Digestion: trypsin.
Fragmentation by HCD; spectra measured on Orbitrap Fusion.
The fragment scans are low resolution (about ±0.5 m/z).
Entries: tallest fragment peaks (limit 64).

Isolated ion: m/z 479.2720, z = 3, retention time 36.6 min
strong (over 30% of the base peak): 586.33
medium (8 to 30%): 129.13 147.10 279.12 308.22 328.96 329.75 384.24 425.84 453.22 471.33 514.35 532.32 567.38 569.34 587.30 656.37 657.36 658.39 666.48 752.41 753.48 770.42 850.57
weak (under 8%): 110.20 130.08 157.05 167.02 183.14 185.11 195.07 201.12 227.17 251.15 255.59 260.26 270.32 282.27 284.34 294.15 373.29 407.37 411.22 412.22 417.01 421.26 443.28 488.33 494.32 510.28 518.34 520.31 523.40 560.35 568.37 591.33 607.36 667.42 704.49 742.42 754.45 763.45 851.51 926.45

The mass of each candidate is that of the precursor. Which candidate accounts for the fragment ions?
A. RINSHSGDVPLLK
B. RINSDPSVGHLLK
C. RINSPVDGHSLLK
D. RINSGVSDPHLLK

The peptide is RINSDPSVGHLLK (B). Tally of matched b and y ions: 9 for A, 18 for B, 11 for C and 11 for D.

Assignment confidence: high
Ions assigned: 110.20: imm(H), 129.13: a1 or y1-H2O, 147.10: y1, 260.26: y2, 270.32: b2, 373.29: y3, 384.24: b3, 425.84: y8++, 443.28: a4, 453.22: b4-H2O, 471.33: b4, 510.28: y4, 532.32: b10++, 567.38: y5, 569.34: b5-NH3, 586.33: b5, 587.30: b5 M+1, 666.48: y6, 667.42: y6 M+1, 752.41: b7-H2O, 753.48: y7, 754.45: y7 M+1, 770.42: b7, 850.57: y8, 926.45: b9